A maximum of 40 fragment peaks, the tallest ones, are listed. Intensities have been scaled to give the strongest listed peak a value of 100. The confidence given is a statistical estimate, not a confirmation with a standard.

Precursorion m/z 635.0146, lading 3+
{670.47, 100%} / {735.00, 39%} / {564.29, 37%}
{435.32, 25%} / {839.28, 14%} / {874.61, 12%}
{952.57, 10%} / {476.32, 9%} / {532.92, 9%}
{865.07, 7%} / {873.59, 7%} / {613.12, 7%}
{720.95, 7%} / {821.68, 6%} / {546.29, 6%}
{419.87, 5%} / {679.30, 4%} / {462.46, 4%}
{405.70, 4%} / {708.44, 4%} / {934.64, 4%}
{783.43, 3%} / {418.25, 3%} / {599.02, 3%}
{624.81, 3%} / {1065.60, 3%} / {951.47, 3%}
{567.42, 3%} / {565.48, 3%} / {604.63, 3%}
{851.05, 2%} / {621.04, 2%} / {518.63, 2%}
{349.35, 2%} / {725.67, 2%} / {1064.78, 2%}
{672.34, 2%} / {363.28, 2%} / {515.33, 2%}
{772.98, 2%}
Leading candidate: [TMT6plex]-ERPILILC[Carbamidomethyl]DEPYR (99%)
Chemical formula: C82[13C]4H140N21[15N]O24S | Theoretical neutral mass: 1902.0236 Da | Error: -0.9 ppm | Intensity explained: 81% | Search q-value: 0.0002 | Protein match: Aspartate aminotransferase (PAPYR_10342, A0ABQ8U9X9) | Position in protein: 208-220 | Taxon: Paratrimastix pyriformis | Measured neutral mass: 1902.022 Da | Residues whose order the peaks leave open: E1-R2, P3-L5
Peak assignments: 435.32 = y3, 564.29 = y4, 679.30 = y5, 839.28 = y6, 952.57 = y7, 1065.60 = y8, 515.33 = b2, 419.87 = b5++, 951.47 = b6, 476.32 = b6++, 1064.78 = b7, 532.92 = b7++, 613.12 = b8++, 670.47 = b9++, 735.00 = b10++, 783.43 = b11++, 865.07 = b12++, 418.25 = y3-NH3, 546.29 = y4-H2O, 708.44 = b4-NH3, 565.48 = y4 iso1

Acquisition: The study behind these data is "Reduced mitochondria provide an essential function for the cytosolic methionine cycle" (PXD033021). Taxon: Paratrimastix pyriformis. Enzymatic digestion was performed using trypsin. These are CID spectra acquired on Orbitrap Fusion. Low-resolution MS/MS; allow 0.5 m/z on fragment masses.